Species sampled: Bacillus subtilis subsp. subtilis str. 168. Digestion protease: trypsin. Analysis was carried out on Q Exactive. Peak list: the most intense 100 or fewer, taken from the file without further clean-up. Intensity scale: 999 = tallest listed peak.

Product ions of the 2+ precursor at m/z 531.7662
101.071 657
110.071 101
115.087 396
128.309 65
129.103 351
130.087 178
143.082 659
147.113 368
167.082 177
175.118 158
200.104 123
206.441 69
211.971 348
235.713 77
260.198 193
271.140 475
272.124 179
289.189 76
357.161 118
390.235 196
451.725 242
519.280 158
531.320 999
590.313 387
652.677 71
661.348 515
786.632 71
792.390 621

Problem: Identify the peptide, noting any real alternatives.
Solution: AAQMAAETAAK, 0.99

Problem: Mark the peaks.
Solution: 147.113 -> y(1), 289.189 -> y(3), 390.235 -> y(4), 519.280 -> y(5), 590.313 -> y(6), 661.348 -> y(7), 792.390 -> y(8), 143.082 -> b(2), 271.140 -> b(3), 129.103 -> y(1)-H2O, 130.087 -> y(1)-NH3, 451.725 -> y(9)-H2O^2+, 115.087 -> a(2), 200.104 -> int AQ, 272.124 -> int AAE, 101.071 -> imm Q

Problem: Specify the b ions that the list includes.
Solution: b2 and b3.